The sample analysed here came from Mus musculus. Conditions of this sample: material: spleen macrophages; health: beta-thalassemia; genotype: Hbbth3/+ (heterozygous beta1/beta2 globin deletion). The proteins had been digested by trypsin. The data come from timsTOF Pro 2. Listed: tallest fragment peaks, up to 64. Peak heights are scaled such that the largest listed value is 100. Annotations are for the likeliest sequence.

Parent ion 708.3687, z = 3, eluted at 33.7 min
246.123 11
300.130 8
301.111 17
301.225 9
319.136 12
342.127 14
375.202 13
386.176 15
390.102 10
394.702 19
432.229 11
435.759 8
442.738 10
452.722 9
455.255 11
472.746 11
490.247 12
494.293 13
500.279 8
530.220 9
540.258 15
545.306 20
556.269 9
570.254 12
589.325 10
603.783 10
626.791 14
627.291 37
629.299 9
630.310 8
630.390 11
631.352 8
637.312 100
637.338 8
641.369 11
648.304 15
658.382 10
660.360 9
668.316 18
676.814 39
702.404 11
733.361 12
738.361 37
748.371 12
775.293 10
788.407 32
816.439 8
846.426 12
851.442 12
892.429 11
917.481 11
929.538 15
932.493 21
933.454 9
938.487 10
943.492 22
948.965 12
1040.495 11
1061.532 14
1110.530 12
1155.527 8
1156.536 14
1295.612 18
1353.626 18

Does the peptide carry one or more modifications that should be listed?
The answer is no.

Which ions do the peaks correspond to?
540.26 → y4
637.31 → y5
738.36 → y6
851.44 → y7
938.49 → y8
1110.53 → y10
1295.61 → y13
648.30 → y13^2+
676.81 → y14^2+
733.36 → y15^2+
892.43 → y18^2+
948.97 → y19^2+
658.38 → b6
386.18 → y3-NH3
668.32 → y14-NH3^2+
494.29 → b5-NH3
641.37 → b6-NH3
630.39 → a6
301.11 → int(GAGD)
319.14 → int(GNF)
375.20 → int(NFL)

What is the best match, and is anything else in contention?
LILGNFLGGGAGDSLTPHNNR [confident, 99%]

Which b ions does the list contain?
b6.